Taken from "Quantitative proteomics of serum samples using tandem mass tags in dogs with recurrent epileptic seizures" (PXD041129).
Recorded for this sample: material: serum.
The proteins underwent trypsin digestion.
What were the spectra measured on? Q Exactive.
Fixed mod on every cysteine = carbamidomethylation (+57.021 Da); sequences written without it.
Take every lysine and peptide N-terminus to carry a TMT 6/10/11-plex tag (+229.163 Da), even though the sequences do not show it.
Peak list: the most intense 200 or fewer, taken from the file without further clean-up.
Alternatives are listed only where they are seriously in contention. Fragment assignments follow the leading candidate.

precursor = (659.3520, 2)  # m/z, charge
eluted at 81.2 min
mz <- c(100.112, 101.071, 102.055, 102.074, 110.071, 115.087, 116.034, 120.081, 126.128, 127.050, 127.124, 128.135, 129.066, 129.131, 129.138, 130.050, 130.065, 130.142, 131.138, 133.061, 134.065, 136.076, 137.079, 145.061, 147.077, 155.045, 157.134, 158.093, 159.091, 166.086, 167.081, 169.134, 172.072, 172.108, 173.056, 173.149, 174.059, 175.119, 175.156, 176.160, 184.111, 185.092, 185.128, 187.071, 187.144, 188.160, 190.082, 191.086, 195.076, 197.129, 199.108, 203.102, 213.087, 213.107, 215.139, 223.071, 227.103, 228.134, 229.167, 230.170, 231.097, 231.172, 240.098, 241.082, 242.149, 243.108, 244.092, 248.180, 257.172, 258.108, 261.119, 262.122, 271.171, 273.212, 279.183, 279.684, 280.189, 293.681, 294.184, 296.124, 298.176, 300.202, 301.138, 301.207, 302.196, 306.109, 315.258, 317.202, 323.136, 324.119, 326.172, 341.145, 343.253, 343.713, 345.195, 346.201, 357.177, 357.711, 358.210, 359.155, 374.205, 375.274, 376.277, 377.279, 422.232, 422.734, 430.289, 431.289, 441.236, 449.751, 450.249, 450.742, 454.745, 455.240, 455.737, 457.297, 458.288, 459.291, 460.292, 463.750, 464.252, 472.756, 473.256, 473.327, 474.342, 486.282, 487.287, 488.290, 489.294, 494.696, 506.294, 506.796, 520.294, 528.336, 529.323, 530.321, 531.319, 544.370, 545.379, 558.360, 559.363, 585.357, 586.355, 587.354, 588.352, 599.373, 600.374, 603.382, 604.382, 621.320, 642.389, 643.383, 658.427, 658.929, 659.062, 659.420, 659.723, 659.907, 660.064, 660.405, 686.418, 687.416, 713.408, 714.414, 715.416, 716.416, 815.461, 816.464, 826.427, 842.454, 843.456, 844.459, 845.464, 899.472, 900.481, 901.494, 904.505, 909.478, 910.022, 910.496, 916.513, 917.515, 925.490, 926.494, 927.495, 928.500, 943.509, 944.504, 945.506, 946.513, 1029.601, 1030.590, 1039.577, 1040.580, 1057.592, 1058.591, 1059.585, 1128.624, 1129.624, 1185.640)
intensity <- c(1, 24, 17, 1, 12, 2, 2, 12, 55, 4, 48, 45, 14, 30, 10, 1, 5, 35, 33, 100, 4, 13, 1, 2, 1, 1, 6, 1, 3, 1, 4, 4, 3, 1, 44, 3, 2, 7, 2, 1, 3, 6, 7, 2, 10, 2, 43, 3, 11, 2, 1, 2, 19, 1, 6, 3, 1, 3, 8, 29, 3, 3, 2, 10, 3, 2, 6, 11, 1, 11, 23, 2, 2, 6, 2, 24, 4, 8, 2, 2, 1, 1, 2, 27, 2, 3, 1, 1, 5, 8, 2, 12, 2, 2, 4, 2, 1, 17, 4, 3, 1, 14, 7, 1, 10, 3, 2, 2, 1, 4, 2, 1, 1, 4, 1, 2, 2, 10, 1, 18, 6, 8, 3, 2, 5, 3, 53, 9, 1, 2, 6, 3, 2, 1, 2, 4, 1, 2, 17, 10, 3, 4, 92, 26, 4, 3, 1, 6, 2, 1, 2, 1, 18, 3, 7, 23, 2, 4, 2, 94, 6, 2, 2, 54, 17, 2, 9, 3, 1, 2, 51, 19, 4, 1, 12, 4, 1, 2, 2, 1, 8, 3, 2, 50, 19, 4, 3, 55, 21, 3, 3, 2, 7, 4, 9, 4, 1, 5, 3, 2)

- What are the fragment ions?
  - y(1) +N, 133.061
- y(2) +G, 190.082
- y(3) +A, 261.119
- y(4) +I, 374.205
- b(1) +A, 301.207
- b(2) +W, 487.287
- b(3) +V, 586.355
- b(4) +Q, 714.414
- b(5) +E, 843.456
- b(6) +T, 944.504
- b(7) +I, 1057.592
- b(8) +A, 1128.624
- b(9) +G, 1185.640
- y(1)-NH3, 116.034
- y(2)-H2O, 172.072
- y(2)-NH3, 173.056
- y(3)-H2O, 243.108
- y(3)-NH3, 244.092
- y(4)-NH3, 357.177
- b(5)-NH3, 826.427
- b(6)-H2O, 926.494
- b(7)-H2O, 1039.577
- a(1), 273.212
- a(2), 459.291
- a(3), 558.360
- a(4), 686.418
- a(5), 815.461
- a(6), 916.513
- int AG, 129.066
- int IA-CO, 157.134
- int IA, 185.128
- int TI-CO, 187.144
- int TI-H2O, 197.129
- int ET-CO, 203.102
- int ET-H2O, 213.087
- int TI, 215.139
- int VQ, 228.134
- int ET, 231.097
- int QE-H2O, 240.098
- int IAG, 242.149
- int QE, 258.108
- int QET-H2O, 341.145
- int QET, 359.155
- Imm-Q, 101.071
- Imm-E, 102.055
- Imm-W, 159.091
- tag ion, 230.170
- tag reporter, 126.128
- tag reporter, 127.124
- tag reporter, 128.135
- tag reporter, 129.131
- tag reporter, 129.138
- tag reporter, 130.142
- tag reporter, 131.138
- Imm-Q M+1, 102.074
- y(1) M+1, 134.065
- y(2)-NH3 M+1, 174.059
- y(2) M+1, 191.086
- tag ion M+1, 231.172
- y(3) M+1, 262.122
- a(2) M+1, 460.292
- b(2) M+1, 488.290
- b(2) M+2, 489.294
- a(3) M+1, 559.363
- b(3) M+1, 587.354
- a(4) M+1, 687.416
- b(4) M+1, 715.416
- b(4) M+2, 716.416
- a(5) M+1, 816.464
- b(5) M+1, 844.459
- b(5) M+2, 845.464
- a(6) M+1, 917.515
- b(6)-H2O M+1, 927.495
- b(6)-H2O M+2, 928.500
- b(6) M+1, 945.506
- b(6) M+2, 946.513
- b(7)-H2O M+1, 1040.580
- b(7) M+1, 1058.591
- b(7) M+2, 1059.585
- b(8) M+1, 1129.624

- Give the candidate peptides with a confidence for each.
  AWVQETIAGN
Assignment confidence: firm, 99%

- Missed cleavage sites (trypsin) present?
  There are none.

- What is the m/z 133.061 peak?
  m/z 133.061 is identified as y(1), representing the last residue (N), charge 1+.

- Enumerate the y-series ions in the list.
  y1, y2, y3 and y4.